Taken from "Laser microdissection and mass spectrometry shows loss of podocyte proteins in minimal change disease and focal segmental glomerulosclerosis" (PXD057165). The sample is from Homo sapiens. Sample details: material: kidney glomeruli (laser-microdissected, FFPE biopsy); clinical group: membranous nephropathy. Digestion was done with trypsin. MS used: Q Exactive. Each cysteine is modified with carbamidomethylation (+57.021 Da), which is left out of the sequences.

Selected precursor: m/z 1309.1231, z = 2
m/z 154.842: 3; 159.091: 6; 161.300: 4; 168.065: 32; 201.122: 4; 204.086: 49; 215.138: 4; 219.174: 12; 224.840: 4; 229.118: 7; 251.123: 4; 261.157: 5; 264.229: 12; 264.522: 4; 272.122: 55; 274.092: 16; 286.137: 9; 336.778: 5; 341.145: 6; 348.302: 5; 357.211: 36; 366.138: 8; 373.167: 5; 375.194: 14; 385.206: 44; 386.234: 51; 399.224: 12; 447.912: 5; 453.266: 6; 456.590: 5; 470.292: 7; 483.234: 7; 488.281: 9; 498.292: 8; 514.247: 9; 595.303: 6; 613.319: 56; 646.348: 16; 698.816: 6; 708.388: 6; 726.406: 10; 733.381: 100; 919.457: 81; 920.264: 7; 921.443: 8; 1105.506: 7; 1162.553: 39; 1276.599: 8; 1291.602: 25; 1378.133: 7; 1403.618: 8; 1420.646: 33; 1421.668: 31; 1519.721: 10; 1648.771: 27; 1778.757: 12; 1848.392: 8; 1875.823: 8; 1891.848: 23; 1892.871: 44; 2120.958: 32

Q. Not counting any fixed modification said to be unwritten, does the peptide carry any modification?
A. Negative.

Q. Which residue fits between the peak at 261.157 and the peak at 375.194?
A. Spacing 114.037 -> asparagine (N), residue mass 114.043.

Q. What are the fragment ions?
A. 261.157 y2, 375.194 y3, 488.281 y4, 646.348 y6, 733.381 y7, 919.457 y8, 1162.553 y10, 1291.602 y11, 1420.646 y12, 1519.721 y13, 1648.771 y14, 1891.848 y16, 272.122 b3, 385.206 b4, 498.292 b5, 613.319 b6, 726.406 b7, 1403.618 y12-NH3, 595.303 b6-H2O, 708.388 b7-H2O, 357.211 a4, 470.292 a5, 201.122 int. DI-CO, 215.138 int. TL, 229.118 int. DI, 286.137 int. GDI, 373.167 int. WW, 399.224 int. GDII, 159.091 Imm-W

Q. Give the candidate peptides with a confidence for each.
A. VGDIIDINEEVEEGWWSGTLNNK
Certainty: 99%

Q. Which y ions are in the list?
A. y2, y3, y4, y6, y7, y8, y10, y11, y12, y13, y14 and y16.

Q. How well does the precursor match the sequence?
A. Error in ppm: -1.0 (calculated m/z 1309.1245).

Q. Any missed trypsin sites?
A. No missed sites.

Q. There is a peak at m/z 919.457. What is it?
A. The peak at m/z 919.457 is assigned to y8, which represents the last 8 residues (WSGTLNNK), charge 1+.